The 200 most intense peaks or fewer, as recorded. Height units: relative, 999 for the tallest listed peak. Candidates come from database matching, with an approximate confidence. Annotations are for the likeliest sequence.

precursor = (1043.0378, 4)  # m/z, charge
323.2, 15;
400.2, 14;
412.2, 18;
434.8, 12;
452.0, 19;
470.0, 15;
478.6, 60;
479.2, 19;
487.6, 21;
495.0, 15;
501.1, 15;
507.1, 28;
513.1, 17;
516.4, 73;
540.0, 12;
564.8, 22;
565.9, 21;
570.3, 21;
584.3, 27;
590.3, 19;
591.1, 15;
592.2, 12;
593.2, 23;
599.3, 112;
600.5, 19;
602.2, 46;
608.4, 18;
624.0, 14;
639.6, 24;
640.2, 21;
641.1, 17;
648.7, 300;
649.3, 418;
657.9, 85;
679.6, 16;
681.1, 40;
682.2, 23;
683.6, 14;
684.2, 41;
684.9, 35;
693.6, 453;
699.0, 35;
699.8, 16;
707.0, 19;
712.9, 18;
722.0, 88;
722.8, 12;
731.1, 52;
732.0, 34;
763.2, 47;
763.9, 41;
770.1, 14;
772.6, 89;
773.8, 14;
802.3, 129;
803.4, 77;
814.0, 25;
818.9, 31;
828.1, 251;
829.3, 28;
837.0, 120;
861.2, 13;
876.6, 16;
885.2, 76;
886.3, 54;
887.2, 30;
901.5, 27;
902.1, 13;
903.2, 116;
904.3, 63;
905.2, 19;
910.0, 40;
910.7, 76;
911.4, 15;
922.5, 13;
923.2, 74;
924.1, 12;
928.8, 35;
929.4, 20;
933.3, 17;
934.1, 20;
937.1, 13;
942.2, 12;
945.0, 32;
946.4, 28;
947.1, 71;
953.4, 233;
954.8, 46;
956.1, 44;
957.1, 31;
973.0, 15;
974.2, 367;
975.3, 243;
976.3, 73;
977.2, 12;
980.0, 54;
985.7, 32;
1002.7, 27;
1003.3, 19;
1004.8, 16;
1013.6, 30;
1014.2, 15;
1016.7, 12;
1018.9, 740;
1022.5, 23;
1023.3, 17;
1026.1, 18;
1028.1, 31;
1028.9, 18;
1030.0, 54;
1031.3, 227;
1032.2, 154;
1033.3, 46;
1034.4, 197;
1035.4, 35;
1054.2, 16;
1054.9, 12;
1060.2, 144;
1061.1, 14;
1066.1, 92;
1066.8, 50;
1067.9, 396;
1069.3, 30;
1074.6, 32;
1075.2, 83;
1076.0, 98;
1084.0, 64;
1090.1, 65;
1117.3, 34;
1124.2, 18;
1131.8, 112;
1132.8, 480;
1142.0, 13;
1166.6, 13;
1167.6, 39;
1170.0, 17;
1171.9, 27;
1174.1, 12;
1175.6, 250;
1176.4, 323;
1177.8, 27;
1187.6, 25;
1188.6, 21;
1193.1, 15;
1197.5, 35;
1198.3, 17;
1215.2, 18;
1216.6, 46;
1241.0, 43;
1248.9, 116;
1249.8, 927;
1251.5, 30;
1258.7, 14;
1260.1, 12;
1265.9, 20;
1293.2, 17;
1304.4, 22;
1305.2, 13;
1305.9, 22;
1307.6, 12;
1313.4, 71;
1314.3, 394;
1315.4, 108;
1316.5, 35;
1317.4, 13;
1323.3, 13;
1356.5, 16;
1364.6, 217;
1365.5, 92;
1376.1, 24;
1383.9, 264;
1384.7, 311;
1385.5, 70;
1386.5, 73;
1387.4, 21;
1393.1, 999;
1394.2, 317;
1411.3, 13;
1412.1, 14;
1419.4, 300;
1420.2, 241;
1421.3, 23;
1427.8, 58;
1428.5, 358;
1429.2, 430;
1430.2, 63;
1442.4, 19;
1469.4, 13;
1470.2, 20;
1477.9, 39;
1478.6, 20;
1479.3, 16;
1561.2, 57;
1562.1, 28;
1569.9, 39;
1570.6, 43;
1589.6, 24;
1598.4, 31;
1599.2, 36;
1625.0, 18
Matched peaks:
602.2 b4
657.9 b12^2
722.0 b14^2
731.1 b5
802.3 b6
803.4 b6 13C
837.0 b16^2
903.2 b7
904.3 b7 13C
974.2 b8
975.3 b8 13C
1031.3 b9
1032.2 b9 13C
1066.1 y28^3 or y17-H2O^2
1067.9 b20^2
1075.2 y17^2
1131.8 y18^2
1175.6 y19^2
1314.3 b12
1315.4 b12 13C
1364.6 y22^2
1383.9 y23-H2O^2 or y23-NH3^2
1393.1 y23^2
1428.5 y24^2
Call: [TMT6plex]-GLSDEATAGPSVAGTEFSNIPGLLAIEHELQQDSEK[TMT6plex]
ID confidence: very high
Modifications: a TMT 6/10/11-plex tag on the N-terminus and a TMT 6/10/11-plex tag on K36
Elemental formula: C175[13C]8H292N44[15N]2O64
Monoisotopic mass: 4168.1218 Da
Error: +0.1 ppm
Matched intensity: 32%
Bonds covered: 14 of 35
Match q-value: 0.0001
Organism: Mus musculus
Observed mass: 4168.122 Da

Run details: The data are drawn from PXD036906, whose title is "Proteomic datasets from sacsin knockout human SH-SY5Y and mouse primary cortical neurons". The sample was taken from Mus musculus. Digestion enzyme: trypsin. Fragmentation | CID. Fragment masses are of low resolution, good to about 0.5 m/z.